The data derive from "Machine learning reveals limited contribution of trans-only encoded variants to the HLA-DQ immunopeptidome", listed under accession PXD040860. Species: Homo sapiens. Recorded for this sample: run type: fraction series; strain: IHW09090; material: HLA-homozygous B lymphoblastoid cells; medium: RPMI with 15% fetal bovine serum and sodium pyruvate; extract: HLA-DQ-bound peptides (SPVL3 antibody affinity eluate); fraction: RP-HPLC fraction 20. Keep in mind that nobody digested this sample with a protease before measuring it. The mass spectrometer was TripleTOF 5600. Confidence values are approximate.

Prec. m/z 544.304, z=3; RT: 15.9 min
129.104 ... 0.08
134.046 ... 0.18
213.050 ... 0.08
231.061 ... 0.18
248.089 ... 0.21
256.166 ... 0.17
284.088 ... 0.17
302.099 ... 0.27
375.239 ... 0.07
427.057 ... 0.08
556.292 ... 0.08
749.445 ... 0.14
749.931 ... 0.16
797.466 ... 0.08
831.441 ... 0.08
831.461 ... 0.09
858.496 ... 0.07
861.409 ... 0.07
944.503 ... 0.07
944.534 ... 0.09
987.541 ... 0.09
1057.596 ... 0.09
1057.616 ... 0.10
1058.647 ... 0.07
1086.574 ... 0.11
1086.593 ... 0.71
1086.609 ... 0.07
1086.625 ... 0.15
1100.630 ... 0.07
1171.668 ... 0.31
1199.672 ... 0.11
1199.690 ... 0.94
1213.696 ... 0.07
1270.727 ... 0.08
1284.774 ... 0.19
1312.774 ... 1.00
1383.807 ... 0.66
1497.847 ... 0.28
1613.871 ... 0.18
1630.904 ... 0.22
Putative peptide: VGVFKNGRVEIIAND
Probability correct: 99%
Modifications: none | Theoretical neutral mass: 1629.8839 Da | Share of listed intensity explained: 58% | Backbone bonds with an ion: 7 of 14
Peak labels: 129.104 a2, 134.046 y1, 231.061 y2-NH3, 248.089 y2, 256.166 b3, 302.099 y3-NH3, 375.239 int(VFK), 858.496 b8, 1086.609 b10, 1199.690 b11, 1284.774 a12, 1312.774 b12, 1383.807 b13, 1497.847 b14, 1630.904 p